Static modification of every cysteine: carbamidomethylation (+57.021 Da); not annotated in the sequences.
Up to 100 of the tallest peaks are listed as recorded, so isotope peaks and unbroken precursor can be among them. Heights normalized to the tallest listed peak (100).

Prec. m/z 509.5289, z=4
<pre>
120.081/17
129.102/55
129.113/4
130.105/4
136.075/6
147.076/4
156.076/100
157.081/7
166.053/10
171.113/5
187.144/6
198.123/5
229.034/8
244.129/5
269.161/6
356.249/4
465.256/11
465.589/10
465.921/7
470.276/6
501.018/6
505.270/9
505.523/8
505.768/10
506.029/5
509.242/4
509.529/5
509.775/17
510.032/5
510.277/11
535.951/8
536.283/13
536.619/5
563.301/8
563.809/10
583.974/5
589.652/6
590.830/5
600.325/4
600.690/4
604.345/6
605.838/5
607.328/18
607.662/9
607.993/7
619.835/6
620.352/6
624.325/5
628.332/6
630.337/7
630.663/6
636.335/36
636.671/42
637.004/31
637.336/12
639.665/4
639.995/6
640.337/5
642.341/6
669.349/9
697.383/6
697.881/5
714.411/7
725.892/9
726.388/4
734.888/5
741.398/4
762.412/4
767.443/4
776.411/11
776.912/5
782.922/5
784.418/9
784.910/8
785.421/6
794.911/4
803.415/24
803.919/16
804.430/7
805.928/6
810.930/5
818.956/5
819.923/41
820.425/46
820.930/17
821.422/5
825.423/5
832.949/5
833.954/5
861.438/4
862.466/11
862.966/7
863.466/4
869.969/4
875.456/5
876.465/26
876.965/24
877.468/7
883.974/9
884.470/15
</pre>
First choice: KSTLPDADREREAILAIH 0.90
Molecular formula: C87H147N27O29 | From protein: Alpha-actinin-4 (ACTN4, O43707) | Measured neutral mass: 2034.086 Da | Stretches of unproven order: T3-L4, P5-D6, A7-D8, R9-A16
Peak identities:
156.076,y1
269.161,y2
604.345,y10^2+
697.383,y12^2+
465.256,y12^3+
803.415,y14^2+
535.951,y14^3+
607.328,y16^3+
636.335,y17^3+
642.341,b6
883.974,b16^2+
589.652,b16^3+
794.911,y14-17^2+
198.123,b2-18
624.325,b6-18
782.922,b14-18^2+
875.456,b16-17^2+
505.270,prec-17^4+
509.529,prec^4+
129.113,R immonium
157.081,y1 M+1
465.589,y12^3+ M+1
465.921,y12^3+ M+2
505.523,prec-17^4+ M+1
536.283,y14^3+ M+1
536.619,y14^3+ M+2
607.662,y16^3+ M+1
607.993,y16^3+ M+2
636.671,y17^3+ M+1
637.004,y17^3+ M+2
637.336,y17^3+ M+3
697.881,y12^2+ M+1
803.919,y14^2+ M+1
884.470,b16^2+ M+1

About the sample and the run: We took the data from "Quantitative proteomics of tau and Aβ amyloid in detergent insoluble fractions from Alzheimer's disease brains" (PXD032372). This one is from Homo sapiens. Conditions of this sample: material: frontal cortex; clinical group: Alzheimer's disease. Proteolytic enzyme: Lys-N. Fragmentation by HCD; spectra measured on Orbitrap Eclipse.